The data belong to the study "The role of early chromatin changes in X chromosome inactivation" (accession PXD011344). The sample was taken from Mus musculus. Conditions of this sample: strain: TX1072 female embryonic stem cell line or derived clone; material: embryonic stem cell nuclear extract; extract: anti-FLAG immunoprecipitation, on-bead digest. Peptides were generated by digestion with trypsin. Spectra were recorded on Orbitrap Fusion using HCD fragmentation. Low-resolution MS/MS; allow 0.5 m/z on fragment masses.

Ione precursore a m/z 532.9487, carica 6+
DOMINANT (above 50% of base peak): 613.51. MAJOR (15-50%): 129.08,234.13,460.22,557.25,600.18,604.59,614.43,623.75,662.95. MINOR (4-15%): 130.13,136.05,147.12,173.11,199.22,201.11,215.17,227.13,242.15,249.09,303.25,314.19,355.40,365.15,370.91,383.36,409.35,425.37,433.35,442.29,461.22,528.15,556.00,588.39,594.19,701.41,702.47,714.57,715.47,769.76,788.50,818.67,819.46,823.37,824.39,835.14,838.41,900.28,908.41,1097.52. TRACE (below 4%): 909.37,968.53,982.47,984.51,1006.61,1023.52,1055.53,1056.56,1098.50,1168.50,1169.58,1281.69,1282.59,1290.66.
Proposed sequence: KDRKPLQEDDVAEIQHAEEFLIKPESK
P(correct): 0.99
Modifications: none; Monoisotopic mass: 3191.6463 Da; Bond coverage: 14 of 26; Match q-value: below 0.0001; Protein match: H/ACA ribonucleoprotein complex subunit DKC1 (Dkc1, Q9ESX5); Position in protein: 17-43; Protein's organism: Mus musculus; Observed mass: 3191.649 Da; Residues whose order the peaks leave open: K1-R3, K4-D9, A17-L21, P24-E25
Fragment matches:
613.51  b10^2
662.95  b11^2
460.22  y4
129.08  y1-H2O
623.75  y16^3
234.13  y2
600.18  y15^3
557.25  y14^3
714.57  y12^2
588.39  y5
701.41  y6
201.11  b3^2
556.00  b9^2
461.22  y4 13C
442.29  y4-H2O
227.13  b2-NH3
147.12  y1
702.47  y6 13C
819.46  b14^2
835.14  y14^2
984.51  y17^2
1290.66  y11